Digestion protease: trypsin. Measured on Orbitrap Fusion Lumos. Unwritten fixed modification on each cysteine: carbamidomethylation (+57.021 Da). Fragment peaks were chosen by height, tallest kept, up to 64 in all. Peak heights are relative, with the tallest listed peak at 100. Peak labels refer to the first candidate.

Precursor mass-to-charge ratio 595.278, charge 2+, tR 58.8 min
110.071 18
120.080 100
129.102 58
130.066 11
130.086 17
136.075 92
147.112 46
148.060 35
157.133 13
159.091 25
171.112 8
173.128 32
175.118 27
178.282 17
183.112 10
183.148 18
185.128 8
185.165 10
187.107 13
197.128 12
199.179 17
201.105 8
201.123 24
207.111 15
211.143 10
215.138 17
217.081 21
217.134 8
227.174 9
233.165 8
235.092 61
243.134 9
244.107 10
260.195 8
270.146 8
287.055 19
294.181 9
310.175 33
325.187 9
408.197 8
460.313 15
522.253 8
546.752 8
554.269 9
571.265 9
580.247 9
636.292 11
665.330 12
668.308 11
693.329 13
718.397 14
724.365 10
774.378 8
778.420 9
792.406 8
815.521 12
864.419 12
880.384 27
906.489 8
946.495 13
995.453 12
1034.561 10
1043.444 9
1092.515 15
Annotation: 147.112 is y1, 310.175 is y2, 522.253 is y4, 636.292 is y5, 864.419 is y7, 995.453 is y8, 1092.515 is y9, 546.752 is y9 2+, 554.269 is b5, 668.308 is b6, 880.384 is b8, 1043.444 is b9, 129.102 is y1-H2O, 130.086 is y1-NH3, 136.075 is Imm-Y
Putative peptide: PPMIDNPDYK (0.90)
Calculated monoisotopic mass: 1188.5485 Da; Explained intensity: 32%; Bonds covered: 7 of 9; Measured neutral mass: 1188.541 Da; Cleavage: one end was not made by the enzyme; Residues the ladder does not order: I4-D5, P7-D8